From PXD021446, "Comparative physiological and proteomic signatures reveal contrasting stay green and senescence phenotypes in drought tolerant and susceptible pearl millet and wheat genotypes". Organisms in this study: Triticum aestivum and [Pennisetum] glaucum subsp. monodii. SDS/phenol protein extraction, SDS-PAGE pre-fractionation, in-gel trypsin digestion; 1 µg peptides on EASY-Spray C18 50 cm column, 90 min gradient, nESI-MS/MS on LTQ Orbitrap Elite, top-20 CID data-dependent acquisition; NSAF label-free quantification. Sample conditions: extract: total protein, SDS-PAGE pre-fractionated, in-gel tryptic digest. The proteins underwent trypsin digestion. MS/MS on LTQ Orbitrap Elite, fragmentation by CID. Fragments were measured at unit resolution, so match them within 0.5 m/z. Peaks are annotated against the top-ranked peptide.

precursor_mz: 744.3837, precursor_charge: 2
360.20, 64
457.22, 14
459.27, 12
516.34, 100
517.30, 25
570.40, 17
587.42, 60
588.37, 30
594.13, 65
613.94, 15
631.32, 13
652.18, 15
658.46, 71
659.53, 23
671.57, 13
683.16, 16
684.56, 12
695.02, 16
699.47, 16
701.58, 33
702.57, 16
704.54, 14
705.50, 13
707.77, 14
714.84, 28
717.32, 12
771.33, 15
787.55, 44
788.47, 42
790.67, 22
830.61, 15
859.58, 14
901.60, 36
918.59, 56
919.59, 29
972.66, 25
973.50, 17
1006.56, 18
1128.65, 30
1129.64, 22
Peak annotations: 360.20 is y4 | 457.22 is b4 | 459.27 is y5 | 516.34 is y6 | 517.30 is y6 isotope | 570.40 is b5 | 587.42 is y7 | 588.37 is y7 isotope | 631.32 is y13^2 | 658.46 is y8 | 659.53 is y8 isotope | 701.58 is b6 | 702.57 is b6 isotope | 787.55 is y9 | 830.61 is b7 | 901.60 is b8 | 918.59 is y10 | 919.59 is y10 isotope | 972.66 is b9 | 973.50 is b9 isotope | 1128.65 is b11 | 1129.64 is b11 isotope
Suggested sequence: LIDDLMEAAGVGAGR [0.99]
Elemental formula: C62H106N18O22S; Calculated monoisotopic mass: 1486.7450 Da; Backbone bonds with an ion: 9 of 14; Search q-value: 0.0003; Residues whose order the peaks leave open: G12-R15